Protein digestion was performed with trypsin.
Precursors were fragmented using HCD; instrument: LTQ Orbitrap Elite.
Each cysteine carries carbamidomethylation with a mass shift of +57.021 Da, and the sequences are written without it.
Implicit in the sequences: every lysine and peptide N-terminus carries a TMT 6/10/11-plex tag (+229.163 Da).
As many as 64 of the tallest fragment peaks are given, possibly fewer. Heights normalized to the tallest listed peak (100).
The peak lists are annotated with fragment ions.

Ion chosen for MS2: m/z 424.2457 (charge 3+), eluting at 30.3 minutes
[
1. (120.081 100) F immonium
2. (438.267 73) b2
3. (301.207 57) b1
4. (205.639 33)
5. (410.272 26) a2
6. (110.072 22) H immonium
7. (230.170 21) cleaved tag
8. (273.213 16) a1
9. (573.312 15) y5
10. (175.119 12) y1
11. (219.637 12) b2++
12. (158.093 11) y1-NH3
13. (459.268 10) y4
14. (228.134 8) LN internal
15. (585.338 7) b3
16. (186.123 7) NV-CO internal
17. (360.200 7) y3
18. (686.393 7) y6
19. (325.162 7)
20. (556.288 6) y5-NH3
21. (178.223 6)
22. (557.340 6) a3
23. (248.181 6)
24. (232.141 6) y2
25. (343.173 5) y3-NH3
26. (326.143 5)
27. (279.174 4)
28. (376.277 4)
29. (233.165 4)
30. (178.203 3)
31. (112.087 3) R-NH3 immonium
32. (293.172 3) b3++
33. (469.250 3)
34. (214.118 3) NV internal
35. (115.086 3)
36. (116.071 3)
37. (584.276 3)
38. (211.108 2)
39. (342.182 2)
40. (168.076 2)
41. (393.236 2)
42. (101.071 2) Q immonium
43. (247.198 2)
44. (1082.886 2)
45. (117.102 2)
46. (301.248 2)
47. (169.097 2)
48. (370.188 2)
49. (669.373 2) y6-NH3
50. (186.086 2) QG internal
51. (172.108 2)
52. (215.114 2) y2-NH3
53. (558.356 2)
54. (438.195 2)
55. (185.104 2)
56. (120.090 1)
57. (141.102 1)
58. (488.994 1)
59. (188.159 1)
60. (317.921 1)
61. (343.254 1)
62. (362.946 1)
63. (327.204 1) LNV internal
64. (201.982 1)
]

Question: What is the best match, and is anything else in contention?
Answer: AHFLNVQGR
Estimated confidence: 0.99

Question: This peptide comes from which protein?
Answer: Iron-sulfur cluster assembly factor IBA57, mitochondrial (Iba57, Q8CAK1), residues 97 to 105.

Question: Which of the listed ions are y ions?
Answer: y1, y2, y3, y4, y5 and y6.

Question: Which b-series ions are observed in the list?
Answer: b1, b2 and b3.

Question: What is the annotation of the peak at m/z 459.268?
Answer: m/z 459.268, ion y4, the last 4 residues (VQGR), charge 1+.